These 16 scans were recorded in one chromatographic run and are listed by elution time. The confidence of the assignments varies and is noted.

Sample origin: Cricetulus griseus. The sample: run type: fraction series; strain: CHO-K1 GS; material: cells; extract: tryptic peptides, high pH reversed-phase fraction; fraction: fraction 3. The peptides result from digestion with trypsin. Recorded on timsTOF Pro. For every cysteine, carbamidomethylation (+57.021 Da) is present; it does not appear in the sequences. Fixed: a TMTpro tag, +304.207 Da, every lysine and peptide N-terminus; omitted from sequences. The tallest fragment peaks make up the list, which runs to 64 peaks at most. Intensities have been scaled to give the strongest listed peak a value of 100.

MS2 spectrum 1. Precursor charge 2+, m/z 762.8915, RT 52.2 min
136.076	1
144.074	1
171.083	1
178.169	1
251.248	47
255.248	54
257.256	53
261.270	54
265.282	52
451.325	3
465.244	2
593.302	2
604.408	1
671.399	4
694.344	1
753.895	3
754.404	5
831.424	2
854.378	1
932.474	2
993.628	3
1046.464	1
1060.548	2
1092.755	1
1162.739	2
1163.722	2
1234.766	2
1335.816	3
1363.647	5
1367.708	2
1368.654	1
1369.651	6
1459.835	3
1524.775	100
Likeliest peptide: CQTCGYK
Confidence in the match: 90%
Labelled peaks:
m/z 136.08: imm. Y
m/z 451.33: y1
m/z 465.24: b1
m/z 593.30: b2
m/z 671.40: y3
m/z 694.34: b3
m/z 753.90: precursor-H2O²⁺
m/z 831.42: y4
m/z 854.38: b4
m/z 932.47: y5
m/z 1060.55: y6
m/z 1524.78: precursor

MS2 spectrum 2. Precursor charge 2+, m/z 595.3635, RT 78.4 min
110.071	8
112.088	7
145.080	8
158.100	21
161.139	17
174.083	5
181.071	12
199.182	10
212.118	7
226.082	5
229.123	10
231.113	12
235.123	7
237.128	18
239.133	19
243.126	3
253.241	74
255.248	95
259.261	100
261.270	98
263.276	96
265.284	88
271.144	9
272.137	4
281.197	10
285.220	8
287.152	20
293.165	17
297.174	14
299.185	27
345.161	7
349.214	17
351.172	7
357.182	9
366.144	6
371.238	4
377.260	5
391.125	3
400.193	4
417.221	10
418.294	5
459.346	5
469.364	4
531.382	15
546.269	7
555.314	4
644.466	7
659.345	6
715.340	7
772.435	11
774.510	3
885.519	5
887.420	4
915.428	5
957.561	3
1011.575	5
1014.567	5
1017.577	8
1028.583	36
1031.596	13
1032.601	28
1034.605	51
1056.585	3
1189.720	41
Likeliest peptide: ILIEQNR
Confidence in the match: 90%
Labelled peaks:
m/z 112.09: imm. R-NH3
m/z 272.14: y2-NH3
m/z 400.19: y3-NH3
m/z 417.22: y3
m/z 418.29: b1
m/z 531.38: b2
m/z 546.27: y4
m/z 644.47: b3
m/z 659.35: y5
m/z 772.44: y6
m/z 1189.72: precursor

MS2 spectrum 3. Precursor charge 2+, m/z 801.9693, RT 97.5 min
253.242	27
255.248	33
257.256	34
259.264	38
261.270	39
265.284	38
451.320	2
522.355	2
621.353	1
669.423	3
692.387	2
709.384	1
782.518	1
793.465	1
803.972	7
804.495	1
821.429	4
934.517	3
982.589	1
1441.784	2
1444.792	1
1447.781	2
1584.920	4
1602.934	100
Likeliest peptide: SQTAELFAK
Confidence in the match: 90%
Labelled peaks:
m/z 451.32: y1
m/z 522.36: y2
m/z 621.35: b3
m/z 669.42: y3
m/z 692.39: b4
m/z 782.52: y4
m/z 793.47: precursor-NH3²⁺
m/z 821.43: b5
m/z 934.52: b6
m/z 982.59: y6
m/z 1602.93: precursor

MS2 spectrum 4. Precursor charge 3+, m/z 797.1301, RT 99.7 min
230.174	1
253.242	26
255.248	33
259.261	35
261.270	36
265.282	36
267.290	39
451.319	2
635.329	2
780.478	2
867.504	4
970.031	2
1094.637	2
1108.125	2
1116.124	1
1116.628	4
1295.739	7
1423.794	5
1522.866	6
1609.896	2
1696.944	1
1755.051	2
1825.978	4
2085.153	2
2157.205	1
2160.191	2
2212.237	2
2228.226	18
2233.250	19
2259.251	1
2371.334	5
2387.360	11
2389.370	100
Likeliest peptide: SQDKLDQVSSEIK
Confidence in the match: 90%
Labelled peaks:
m/z 451.32: y1
m/z 635.33: b3
m/z 780.48: y4
m/z 867.50: y5
m/z 970.03: b12²⁺
m/z 1094.64: y7
m/z 1295.74: b6
m/z 1423.79: b7
m/z 1522.87: b8
m/z 1609.90: b9
m/z 1696.94: b10
m/z 1755.05: y10
m/z 1825.98: b11
m/z 2389.37: precursor

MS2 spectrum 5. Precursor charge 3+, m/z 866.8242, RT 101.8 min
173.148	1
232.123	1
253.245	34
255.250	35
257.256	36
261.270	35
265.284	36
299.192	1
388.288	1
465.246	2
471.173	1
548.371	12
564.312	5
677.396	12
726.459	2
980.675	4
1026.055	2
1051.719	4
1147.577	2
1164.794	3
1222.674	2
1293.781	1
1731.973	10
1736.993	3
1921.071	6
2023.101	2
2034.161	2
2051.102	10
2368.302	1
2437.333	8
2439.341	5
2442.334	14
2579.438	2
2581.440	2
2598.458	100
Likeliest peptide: CVLPEEDSAELAKPK
Confidence in the match: 90%
Labelled peaks:
m/z 465.25: b1
m/z 548.37: y2
m/z 564.31: b2
m/z 677.40: b3
m/z 726.46: y8²⁺
m/z 980.68: y3
m/z 1026.06: b13²⁺
m/z 1051.72: y4
m/z 1147.58: b7
m/z 1164.79: y5
m/z 2023.10: a13
m/z 2051.10: b13
m/z 2598.46: precursor

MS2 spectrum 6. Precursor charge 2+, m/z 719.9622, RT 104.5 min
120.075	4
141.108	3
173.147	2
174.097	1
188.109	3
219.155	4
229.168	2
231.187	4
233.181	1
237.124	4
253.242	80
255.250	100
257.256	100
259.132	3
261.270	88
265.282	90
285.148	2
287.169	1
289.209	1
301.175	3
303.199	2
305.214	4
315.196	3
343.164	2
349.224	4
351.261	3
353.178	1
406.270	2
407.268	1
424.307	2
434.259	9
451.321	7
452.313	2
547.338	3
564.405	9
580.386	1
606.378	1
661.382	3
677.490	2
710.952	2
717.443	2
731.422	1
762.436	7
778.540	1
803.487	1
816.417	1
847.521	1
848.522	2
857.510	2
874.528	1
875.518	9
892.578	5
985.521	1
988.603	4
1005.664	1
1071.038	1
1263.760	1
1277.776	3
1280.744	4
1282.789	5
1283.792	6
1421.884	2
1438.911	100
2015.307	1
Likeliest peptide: EINTILK
Confidence in the match: 90%
Labelled peaks:
m/z 305.21: intact tag
m/z 434.26: b1
m/z 451.32: y1
m/z 547.34: b2
m/z 564.41: y2
m/z 661.38: b3
m/z 677.49: y3
m/z 710.95: precursor-H2O²⁺
m/z 762.44: b4
m/z 778.54: y4
m/z 847.52: a5
m/z 857.51: b5-H2O
m/z 875.52: b5
m/z 892.58: y5
m/z 988.60: b6
m/z 1005.66: y6
m/z 1438.91: precursor

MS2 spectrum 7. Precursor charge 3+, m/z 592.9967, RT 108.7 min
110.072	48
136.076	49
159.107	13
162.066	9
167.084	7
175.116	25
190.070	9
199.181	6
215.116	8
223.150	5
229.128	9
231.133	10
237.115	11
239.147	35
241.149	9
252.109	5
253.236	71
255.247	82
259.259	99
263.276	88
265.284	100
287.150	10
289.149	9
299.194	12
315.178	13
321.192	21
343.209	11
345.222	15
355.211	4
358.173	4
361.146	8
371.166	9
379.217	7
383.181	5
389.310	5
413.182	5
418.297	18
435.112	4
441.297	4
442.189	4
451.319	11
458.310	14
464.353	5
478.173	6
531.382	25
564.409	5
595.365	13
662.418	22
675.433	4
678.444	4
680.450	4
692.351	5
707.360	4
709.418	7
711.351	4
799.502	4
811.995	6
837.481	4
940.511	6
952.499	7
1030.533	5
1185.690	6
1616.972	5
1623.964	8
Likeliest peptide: IIMYDQNHLLGR
Confidence in the match: 99%
Labelled peaks:
m/z 110.07: imm. H
m/z 136.08: imm. Y
m/z 175.12: y1
m/z 215.12: y2-NH3
m/z 345.22: y3
m/z 355.21: y6²⁺
m/z 418.30: b1
m/z 458.31: y4
m/z 531.38: b2
m/z 595.37: y5
m/z 662.42: b3
m/z 709.42: y6
m/z 837.48: y7
m/z 940.51: b5
m/z 952.50: y8

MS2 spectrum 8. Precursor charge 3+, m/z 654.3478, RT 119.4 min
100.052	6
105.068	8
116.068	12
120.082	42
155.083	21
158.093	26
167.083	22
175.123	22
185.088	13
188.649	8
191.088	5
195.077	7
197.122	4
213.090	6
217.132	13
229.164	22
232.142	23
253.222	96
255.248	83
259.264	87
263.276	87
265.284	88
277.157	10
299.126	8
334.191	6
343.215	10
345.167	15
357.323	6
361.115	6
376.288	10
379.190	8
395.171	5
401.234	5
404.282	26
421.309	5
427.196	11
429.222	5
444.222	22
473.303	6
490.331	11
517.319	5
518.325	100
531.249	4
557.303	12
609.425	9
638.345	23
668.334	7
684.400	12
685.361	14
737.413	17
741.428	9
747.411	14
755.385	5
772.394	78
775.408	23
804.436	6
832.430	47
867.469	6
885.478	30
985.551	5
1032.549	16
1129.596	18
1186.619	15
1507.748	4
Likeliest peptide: VNPCGPFLSQLPDGR
Confidence in the match: 99%
Labelled peaks:
m/z 120.08: imm. F
m/z 158.09: y1-NH3
m/z 232.14: y2
m/z 376.29: a1
m/z 404.28: b1
m/z 427.20: y4-NH3
m/z 444.22: y4
m/z 490.33: a2
m/z 518.33: b2
m/z 557.30: y5
m/z 668.33: y6-NH3
m/z 685.36: y6
m/z 747.41: a4
m/z 772.39: y7
m/z 775.41: b4
m/z 804.44: a5
m/z 832.43: b5
m/z 867.47: y8-H2O
m/z 885.48: y8
m/z 1032.55: y9
m/z 1129.60: y10
m/z 1186.62: y11

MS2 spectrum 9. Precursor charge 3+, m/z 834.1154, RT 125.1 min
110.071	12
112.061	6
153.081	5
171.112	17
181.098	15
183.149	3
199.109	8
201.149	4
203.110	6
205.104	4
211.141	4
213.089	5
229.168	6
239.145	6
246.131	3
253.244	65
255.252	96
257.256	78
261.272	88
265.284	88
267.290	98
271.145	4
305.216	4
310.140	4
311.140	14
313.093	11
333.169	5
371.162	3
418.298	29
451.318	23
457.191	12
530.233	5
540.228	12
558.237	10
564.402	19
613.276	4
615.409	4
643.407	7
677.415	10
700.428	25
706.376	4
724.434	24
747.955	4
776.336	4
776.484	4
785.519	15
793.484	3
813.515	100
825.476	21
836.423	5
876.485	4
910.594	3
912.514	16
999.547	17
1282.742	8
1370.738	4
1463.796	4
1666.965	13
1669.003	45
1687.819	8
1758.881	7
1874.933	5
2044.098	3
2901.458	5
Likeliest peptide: LPQGLPTEETMSSTCLK
Confidence in the match: 99%
Labelled peaks:
m/z 305.22: intact tag
m/z 418.30: b1
m/z 451.32: y1
m/z 457.19: int. PTEE
m/z 558.24: int. PTEET
m/z 564.40: y2
m/z 615.41: a3
m/z 643.41: b3
m/z 700.43: b4
m/z 724.43: y3
m/z 785.52: a5
m/z 813.52: b5
m/z 825.48: y4
m/z 912.51: y5
m/z 999.55: y6
m/z 1370.74: b10
m/z 1687.82: y12
m/z 1758.88: b14-H2O

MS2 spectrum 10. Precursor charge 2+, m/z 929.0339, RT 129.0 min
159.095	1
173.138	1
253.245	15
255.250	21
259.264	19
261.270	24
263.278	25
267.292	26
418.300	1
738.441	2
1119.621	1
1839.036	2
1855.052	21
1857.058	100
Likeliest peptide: LTGSVLEDTWK
Confidence in the match: 60%
Other candidates: something unlisted - 40%
Labelled peaks:
m/z 418.30: b1
m/z 738.44: y3
m/z 1119.62: b8
m/z 1857.06: precursor

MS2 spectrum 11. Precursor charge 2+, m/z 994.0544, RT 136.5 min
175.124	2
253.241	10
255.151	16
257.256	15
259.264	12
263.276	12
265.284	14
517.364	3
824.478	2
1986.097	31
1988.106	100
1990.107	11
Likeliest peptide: LVPASFEDPEFK
Confidence in the match: 60%
Other candidates: something unlisted - 40%
Labelled peaks:
m/z 517.36: b2
m/z 824.48: y4

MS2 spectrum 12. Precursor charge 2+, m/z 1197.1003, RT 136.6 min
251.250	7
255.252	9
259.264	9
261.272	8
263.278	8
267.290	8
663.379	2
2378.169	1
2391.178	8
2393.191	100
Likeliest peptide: VMQPQILEVNFNPDCER
Confidence in the match: 60%
Other candidates: something unlisted - 40%
Labelled peaks:
m/z 663.38: b3
m/z 2393.19: precursor

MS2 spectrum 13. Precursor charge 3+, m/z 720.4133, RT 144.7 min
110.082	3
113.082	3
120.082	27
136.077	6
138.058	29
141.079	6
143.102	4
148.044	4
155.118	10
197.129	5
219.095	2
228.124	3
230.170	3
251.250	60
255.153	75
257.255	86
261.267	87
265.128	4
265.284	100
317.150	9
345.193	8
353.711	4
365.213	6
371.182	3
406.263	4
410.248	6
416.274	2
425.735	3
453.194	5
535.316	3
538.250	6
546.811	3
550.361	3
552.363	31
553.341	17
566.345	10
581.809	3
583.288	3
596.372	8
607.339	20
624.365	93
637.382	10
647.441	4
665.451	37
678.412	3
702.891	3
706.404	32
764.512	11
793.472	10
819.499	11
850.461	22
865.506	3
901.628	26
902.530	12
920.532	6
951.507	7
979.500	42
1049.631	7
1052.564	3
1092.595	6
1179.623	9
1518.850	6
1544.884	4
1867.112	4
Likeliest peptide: SGSAVITFVEAGVADK
Confidence in the match: 90%
Labelled peaks:
m/z 120.08: imm. F
m/z 546.81: y8²⁺
m/z 566.35: y2
m/z 607.34: b4
m/z 637.38: y3
m/z 678.41: a5
m/z 706.40: b5
m/z 793.47: y5
m/z 902.53: b7-H2O
m/z 920.53: b7
Looks chimeric with: TFAPEEISAM[Oxidation]VLTK, 3+, precursor 721.07. Ions: y2 552.36, b3 624.37, y3 665.45, b5 850.46, b6 979.50, b8 1179.62

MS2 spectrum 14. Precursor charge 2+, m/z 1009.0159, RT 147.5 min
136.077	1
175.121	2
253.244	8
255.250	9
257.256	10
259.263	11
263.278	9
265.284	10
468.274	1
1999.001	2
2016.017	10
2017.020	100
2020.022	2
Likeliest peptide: YLTMDDLTTALEGNR
Confidence in the match: 60%
Other candidates: something unlisted - 40%
Labelled peaks:
m/z 136.08: imm. Y
m/z 175.12: y1
m/z 468.27: b1
m/z 2017.02: precursor

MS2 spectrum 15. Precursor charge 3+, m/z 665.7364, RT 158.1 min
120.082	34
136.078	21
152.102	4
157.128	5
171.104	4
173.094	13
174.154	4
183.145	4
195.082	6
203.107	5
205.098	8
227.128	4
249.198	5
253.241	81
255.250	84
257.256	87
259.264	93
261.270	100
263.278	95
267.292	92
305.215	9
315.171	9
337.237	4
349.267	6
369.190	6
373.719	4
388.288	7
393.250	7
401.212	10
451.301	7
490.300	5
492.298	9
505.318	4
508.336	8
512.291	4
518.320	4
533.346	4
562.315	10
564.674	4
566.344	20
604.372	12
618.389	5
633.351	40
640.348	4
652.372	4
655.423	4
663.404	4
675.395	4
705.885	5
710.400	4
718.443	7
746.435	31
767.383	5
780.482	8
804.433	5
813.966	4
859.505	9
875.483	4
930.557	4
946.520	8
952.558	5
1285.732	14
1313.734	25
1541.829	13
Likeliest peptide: EQAILALTATLDK
Confidence in the match: 90%
Labelled peaks:
m/z 305.22: intact tag
m/z 562.32: b2
m/z 566.34: y2
m/z 633.35: b3
m/z 718.44: a4
m/z 746.44: b4
m/z 780.48: y4
m/z 930.56: b6
m/z 952.56: y6

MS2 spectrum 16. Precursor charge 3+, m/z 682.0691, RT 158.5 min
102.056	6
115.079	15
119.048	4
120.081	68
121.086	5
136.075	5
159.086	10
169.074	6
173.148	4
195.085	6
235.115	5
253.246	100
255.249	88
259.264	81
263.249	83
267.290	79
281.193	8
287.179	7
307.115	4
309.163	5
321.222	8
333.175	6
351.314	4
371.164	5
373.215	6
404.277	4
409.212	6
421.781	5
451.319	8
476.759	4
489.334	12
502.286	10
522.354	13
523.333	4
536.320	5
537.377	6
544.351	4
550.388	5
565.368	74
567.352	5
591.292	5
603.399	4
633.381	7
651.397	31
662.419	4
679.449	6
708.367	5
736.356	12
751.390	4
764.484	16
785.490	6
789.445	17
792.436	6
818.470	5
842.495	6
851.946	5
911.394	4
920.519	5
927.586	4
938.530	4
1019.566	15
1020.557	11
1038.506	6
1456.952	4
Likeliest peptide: LFPQETLFLEAK
Confidence in the match: 99%
Labelled peaks:
m/z 102.06: imm. E
m/z 120.08: imm. F
m/z 121.09: imm. F isotope
m/z 451.32: y1
m/z 522.35: y2
m/z 537.38: a2
m/z 565.37: b2
m/z 633.38: y3-H2O
m/z 651.40: y3
m/z 662.42: b3
m/z 764.48: y4
m/z 1020.56: b6